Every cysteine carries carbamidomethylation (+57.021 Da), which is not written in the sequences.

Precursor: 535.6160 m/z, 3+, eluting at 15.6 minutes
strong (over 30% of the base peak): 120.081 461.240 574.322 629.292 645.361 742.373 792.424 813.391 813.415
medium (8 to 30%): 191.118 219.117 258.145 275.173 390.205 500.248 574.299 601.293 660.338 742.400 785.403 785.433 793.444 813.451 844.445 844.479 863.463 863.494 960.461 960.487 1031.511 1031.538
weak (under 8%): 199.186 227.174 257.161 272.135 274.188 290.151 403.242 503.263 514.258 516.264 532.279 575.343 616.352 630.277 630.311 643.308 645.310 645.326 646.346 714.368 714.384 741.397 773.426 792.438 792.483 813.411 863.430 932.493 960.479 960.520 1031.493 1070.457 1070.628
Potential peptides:
1. DRLDEIAFALADQK: 99%
Mods: none | Chemical formula: C70H113N19O24 | Theoretical neutral mass: 1603.8206 Da | Precursor mass error: +3.5 ppm | Backbone bonds with an ion: 10 of 13 | Order taken from the database: D1-R2, L3-D4, Q13-K14
Ion assignments: 120.081 is F immonium | 257.161 is y2-18 | 258.145 is y2-17 | 272.135 is b2 | 275.173 is y2 | 290.151 is int. AFA | 390.205 is y3 | 461.240 is y4 | 500.248 is b4 | 516.264 is b9(2+) | 574.322 is y5 | 601.293 is a5 | 629.292 is b5 | 645.361 is y6 | 714.384 is a6 | 742.373 is b6 | 792.424 is y7 | 813.411 is b7 | 863.463 is y8 | 932.493 is a8 | 960.479 is b8 | 1031.511 is b9

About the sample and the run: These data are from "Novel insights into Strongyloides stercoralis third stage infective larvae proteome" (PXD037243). Species of origin: Strongyloides stercoralis. Sample details: material: infective third-stage larvae (iL3); time: 3 days agar plate culture; extract: RapiGest SF in TEAB lysate, tryptic digest. Cleaved with trypsin. Spectra were acquired on TripleTOF 5600.